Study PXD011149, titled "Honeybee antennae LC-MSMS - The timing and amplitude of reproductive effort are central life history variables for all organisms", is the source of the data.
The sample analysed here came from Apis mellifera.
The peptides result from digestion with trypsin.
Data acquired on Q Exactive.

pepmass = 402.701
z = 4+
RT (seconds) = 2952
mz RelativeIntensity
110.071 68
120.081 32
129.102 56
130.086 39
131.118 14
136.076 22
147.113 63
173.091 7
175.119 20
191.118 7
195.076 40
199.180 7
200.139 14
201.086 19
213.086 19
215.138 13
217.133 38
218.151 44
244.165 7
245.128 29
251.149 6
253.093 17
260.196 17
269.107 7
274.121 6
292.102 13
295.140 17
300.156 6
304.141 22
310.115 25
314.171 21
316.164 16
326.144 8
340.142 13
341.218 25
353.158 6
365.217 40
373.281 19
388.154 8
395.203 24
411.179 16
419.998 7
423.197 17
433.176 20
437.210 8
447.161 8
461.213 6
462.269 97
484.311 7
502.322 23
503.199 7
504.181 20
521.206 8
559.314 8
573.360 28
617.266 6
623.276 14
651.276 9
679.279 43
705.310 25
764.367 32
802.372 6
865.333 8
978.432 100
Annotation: y1+ (147.113) | y2+ (218.151) | y3+ (365.217) | y4+ (462.269) | y11++++ (300.156) | b2+ (274.121) | b3+ (411.179) | b5+ (679.279) | b5++ (340.142) | b8+ (978.432) | y1-H2O+ (129.102) | y1-NH3+ (130.086) | y2-H2O+ (200.139) | internal-PF-CO (217.133) | internal-PF (245.128) | internal-HL (251.149) | internal-HM (269.107) | internal-APF (316.164) | internal-HLEG (437.210) | imm(H) (110.071) | imm(F) (120.081)
ID: LC[Carbamidomethyl]HMHLEGPAPFAK (prob. 99%)
Chemical formula: C72H110N20O18S2; Calculated mass: 1606.7748 Da; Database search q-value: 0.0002; Protein: Uncharacterized protein LOC409180 isoform X1 (LOC409180, A0A7M7IMH5); Taxon: Apis mellifera